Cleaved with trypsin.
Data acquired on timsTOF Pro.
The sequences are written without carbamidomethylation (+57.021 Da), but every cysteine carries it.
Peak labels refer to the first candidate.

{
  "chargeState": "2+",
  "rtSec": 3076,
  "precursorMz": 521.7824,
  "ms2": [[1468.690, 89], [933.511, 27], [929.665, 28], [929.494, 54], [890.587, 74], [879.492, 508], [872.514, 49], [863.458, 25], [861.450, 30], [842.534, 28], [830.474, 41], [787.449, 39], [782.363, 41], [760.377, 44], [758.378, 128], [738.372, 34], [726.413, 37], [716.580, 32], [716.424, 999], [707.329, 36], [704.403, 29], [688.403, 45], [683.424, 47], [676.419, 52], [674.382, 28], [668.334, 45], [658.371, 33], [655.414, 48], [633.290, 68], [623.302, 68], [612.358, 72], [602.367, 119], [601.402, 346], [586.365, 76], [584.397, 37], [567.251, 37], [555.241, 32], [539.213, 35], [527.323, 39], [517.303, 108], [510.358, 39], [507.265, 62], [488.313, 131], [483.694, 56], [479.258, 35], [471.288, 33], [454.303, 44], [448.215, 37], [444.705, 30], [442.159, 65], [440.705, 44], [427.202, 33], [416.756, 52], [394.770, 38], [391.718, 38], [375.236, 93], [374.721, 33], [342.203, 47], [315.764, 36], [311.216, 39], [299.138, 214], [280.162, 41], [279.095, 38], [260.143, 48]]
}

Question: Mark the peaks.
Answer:
375.236	y3
488.313	y4
601.402	y5
716.424	y6
879.492	y7
442.159	b3
555.241	b4
668.334	b5
471.288	y4-NH3
299.138	a2
279.095	internal YD
342.203	internal DLL

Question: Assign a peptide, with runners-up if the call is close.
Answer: {"YYDLLVTR": 0.99}